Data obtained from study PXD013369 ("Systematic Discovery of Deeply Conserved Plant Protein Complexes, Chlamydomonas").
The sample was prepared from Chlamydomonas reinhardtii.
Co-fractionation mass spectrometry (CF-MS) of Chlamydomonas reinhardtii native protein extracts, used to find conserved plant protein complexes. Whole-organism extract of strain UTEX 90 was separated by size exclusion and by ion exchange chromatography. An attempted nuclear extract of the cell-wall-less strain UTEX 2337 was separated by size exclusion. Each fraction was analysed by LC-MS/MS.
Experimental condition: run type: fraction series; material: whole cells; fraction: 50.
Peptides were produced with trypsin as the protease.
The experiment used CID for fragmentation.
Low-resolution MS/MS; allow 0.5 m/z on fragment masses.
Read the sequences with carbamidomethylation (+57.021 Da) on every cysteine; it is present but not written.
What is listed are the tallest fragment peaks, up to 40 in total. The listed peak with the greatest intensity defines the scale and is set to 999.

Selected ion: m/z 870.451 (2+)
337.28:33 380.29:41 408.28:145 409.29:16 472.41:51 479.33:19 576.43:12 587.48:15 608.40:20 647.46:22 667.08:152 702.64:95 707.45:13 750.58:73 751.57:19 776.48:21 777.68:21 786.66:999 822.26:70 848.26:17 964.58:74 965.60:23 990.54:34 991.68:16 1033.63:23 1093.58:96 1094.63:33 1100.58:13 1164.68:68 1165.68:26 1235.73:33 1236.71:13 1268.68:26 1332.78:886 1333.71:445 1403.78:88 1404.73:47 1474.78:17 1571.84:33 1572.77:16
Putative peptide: PAPAAPAAEVDYDALIR (0.99)
Monoisotopic mass: 1738.8890 Da | Intensity explained: 97% | Bonds covered: 11 of 16 | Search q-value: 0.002 | Protein: ATP-dependent Clp protease proteolytic subunit (CHLRE_07g331500v5, A8IH07) | Species: Chlamydomonas reinhardtii | Measured neutral mass: 1738.887 Da
Peak identities: y(4) (472.41); y(5) (587.48); y(6) (750.58); y(8) (964.58); y(9) (1093.58); y(10) (1164.68); y(11) (1235.73); y(12) (1332.78); y(12)(2+) (667.08); y(13) (1403.78); y(13)(2+) (702.64); y(15) (1571.84); y(15)(2+) (786.66); y(16)(2+) (822.26); b(4) (337.28); b(5) (408.28); b(7) (576.43); b(8) (647.46); b(9) (776.48); b(11) (990.54); b(13) (1268.68); y(15)-H2O(2+) (777.68); a(5) (380.29); b(5) M+1 (409.29); y(6) M+1 (751.57); y(8) M+1 (965.60); b(11) M+1 (991.68); y(9) M+1 (1094.63); y(10) M+1 (1165.68); y(11) M+1 (1236.71); y(12) M+1 (1333.71); y(13) M+1 (1404.73); y(15) M+1 (1572.77)